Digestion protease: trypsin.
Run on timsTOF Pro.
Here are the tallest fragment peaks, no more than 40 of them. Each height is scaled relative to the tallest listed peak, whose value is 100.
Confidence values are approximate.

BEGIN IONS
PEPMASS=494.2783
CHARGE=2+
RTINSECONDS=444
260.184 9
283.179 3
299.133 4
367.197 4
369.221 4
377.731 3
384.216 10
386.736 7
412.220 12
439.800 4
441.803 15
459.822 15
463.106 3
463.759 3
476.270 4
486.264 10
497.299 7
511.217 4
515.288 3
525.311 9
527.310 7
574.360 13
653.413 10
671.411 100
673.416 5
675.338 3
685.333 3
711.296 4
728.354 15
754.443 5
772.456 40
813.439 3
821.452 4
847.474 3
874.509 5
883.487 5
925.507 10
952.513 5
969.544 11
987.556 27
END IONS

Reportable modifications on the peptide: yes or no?
No, there is none to report.

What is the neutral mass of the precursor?
It is 986.542 Da, since (m/z − 1.00728) × 2 gives that value.

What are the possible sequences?
NTTPGKEIK
Assignment confidence: near certain, 98%

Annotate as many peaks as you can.
y(5) = 574.360 | y(6) = 671.411 | y(7) = 772.456 | y(7)++ = 386.736 | b(7) = 728.354 | y(7)-H2O = 754.443 | y(7)-H2O++ = 377.731 | b(3)-H2O = 299.133 | b(8)-H2O++ = 412.220 | p = 987.556 | int. PGK = 283.179

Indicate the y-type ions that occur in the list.
y5, y6 and y7.

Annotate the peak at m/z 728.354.
Identity of m/z 728.354: b(7) - the first 7 residues (NTTPGKE), charge 1+.